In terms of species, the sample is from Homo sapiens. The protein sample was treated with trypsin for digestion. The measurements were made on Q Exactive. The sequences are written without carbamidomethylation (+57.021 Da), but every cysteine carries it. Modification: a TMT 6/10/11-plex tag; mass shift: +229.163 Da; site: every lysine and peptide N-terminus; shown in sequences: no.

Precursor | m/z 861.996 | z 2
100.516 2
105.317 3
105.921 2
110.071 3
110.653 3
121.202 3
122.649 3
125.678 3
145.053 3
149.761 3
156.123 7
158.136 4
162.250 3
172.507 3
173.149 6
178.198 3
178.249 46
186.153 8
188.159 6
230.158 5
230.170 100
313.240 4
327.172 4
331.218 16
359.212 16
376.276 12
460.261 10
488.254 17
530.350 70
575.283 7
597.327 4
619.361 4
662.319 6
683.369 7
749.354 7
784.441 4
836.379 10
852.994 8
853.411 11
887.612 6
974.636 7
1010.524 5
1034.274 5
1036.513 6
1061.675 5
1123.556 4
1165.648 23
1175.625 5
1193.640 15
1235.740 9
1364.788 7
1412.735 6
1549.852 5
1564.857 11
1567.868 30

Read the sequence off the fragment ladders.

The uncharged mass of the precursor at m/z 861.996 (2+) is 1721.977 Da.

The y ladder begins at 19.018 (water plus a proton) and is read from the C-terminus:
y1 376.276: +357.258 = K(+229.16)
y3 530.350: +154.074 = a gap consistent with G + P
y4 887.612: +357.262 = K(+229.16)
y5 974.636: +87.024 = S
y6 1061.675: +87.039 = S
y8 1235.740: +174.065 = maybe S + S
y9 1364.788: +129.048 = E
Subtract the last y ion from the whole peptide (MH+): 358.20 = E with the terminal +229.16

b ions, from the N-terminus, starting at a proton (1.007):
b1 359.212: +358.205 = E with the terminal +229.16
b2 488.254: +129.042 = E
b3 575.283: +87.029 = S
b4 662.319: +87.036 = S
b5 749.354: +87.035 = S
b6 836.379: +87.025 = S
b7 1193.640: +357.261 = K(+229.16)
Delta (MH+ - H2O - last b): 511.33 = unidentified residues

Together the steps give EESSSSK{154.074}K, with each open stretch written as its mass.

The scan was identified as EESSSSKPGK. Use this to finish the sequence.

PG weighs 154.074, for the gap of 154.074.
The whole peptide comes to 1721.977 Da, against 1721.977 measured.

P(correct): 99%
Ion assignments:
  230.170 intact tag
  331.218 a1+
  359.212 b1+
  376.276 y1+
  460.261 a2+
  488.254 b2+
  530.350 y3+
  575.283 b3+
  597.327 b7++
  619.361 int SSSK
  662.319 b4+
  749.354 b5+
  836.379 b6+
  852.994 p-H2O++
  887.612 y4+
  974.636 y5+
  1061.675 y6+
  1165.648 a7+
  1175.625 b7-H2O+
  1193.640 b7+
  1235.740 y8+
  1364.788 y9+